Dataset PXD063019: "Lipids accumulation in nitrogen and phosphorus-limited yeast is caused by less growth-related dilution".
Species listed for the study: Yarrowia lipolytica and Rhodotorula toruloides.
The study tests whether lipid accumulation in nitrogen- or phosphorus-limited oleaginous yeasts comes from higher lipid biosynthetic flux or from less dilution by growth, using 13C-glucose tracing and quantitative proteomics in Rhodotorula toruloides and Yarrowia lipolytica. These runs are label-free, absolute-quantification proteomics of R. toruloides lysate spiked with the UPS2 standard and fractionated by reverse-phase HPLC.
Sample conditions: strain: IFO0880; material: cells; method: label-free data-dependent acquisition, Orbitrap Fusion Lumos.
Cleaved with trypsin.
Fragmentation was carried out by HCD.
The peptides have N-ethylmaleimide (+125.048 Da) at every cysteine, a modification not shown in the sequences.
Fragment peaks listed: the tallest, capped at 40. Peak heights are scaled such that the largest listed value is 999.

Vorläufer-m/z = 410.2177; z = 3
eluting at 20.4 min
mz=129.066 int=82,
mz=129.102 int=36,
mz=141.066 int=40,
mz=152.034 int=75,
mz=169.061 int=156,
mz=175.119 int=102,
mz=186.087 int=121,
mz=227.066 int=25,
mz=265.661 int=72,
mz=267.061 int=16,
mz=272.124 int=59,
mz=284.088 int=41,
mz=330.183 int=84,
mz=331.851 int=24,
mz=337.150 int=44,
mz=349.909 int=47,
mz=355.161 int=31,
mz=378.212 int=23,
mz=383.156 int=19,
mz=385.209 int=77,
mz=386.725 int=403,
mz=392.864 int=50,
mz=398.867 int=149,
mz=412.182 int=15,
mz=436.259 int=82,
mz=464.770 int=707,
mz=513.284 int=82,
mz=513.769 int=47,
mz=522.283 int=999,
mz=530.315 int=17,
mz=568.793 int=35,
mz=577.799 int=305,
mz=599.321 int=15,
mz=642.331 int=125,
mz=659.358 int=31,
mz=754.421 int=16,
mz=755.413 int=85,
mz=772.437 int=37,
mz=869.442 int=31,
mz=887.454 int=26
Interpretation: GQDGVIEQARR
Posterior probability: 0.99
PTMs: none | Molecular formula: C49H85N19O18 | Mass error: -0.6 ppm | Matched intensity: 82% | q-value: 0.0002 | Residues the ladder does not order: G1-Q2, Q8-R10
Peak identities: 175.119 y_1, 530.315 y_4, 265.661 y_4²⁺, 659.358 y_5, 330.183 y_5²⁺, 772.437 y_6, 386.725 y_6²⁺, 436.259 y_7²⁺, 464.770 y_8²⁺, 522.283 y_9²⁺, 186.087 b_2, 513.284 y_4-NH3, 642.331 y_5-NH3, 755.413 y_6-NH3, 378.212 y_6-NH3²⁺, 513.769 y_9-NH3²⁺, 577.799 y_10-NH3²⁺, 169.061 b_2-NH3, 284.088 b_3-NH3, 272.124 int. DGV, 385.209 int. DGVI